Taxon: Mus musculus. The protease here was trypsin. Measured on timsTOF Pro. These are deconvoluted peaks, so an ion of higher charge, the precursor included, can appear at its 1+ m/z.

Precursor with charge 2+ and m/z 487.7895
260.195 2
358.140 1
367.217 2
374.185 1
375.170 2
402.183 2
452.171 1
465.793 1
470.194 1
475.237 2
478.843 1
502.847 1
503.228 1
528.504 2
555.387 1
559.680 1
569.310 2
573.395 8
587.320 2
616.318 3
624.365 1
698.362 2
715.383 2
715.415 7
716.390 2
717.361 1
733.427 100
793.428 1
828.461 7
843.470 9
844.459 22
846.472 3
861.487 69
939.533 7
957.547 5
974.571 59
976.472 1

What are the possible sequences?
1. IQC[+57.0215]K[+86.0368]VLK, 90%

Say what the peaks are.
260.195 (y2), 367.217 (y5++), 374.185 (a3), 375.170 (internal-C[+57.0215]K[+86.0368]), 402.183 (b3), 503.228 (internal-QC[+57.0215]K[+86.0368]), 555.387 (y4-H2O), 573.395 (y4), 587.320 (internal-C[+57.0215]K[+86.0368]VL), 616.318 (b4), 698.362 (b5-NH3), 715.383 (b5), 716.390 (y5-NH3), 733.427 (y5), 828.461 (b6), 844.459 (y6-NH3), 861.487 (y6), 974.571 (precursor)

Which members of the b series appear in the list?
b3, b4, b5 and b6.

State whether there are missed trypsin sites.
Missed cleavages: none.

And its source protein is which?
V-type proton ATPase subunit H (Atp6v1h, Q8BVE3), residues 310 to 316.